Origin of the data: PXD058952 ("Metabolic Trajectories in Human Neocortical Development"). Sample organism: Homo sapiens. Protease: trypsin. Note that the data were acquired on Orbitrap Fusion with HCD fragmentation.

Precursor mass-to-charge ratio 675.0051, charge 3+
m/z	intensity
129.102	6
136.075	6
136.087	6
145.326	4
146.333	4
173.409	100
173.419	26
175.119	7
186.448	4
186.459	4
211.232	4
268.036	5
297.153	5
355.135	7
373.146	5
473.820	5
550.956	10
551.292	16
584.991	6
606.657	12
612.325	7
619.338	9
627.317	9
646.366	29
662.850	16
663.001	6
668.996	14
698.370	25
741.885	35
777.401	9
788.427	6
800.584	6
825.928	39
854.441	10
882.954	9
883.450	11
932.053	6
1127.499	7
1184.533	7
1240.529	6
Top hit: GSGGGGPASASGPAASESRPLPR (confidence 90%)
Mods: none
Chemical formula: C82H135N29O31
Monoisotopic mass: 2021.9879 Da
Error: +2.8 ppm
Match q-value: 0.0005
From protein: TAF6-like RNA polymerase II p300/CBP-associated factor-associated factor 65 kDa subunit 6L (TAF6L, Q9Y6J9)
Location: 504-526
Taxon: Homo sapiens
Observed mass: 2021.993 Da
Residues the ladder does not order: G1-G4, G12-P22
Fragment annotation:
175.119 → y1+
297.153 → int. GPAA
355.135 → b6-H2O+
373.146 → b6+
619.338 → y12++
662.850 → y13++
668.996 → prec-H2O+++
698.370 → y14++
741.885 → y15++
777.401 → y16++
825.928 → y17++
854.441 → y18++
882.954 → y19++
883.450 → y19++ 13C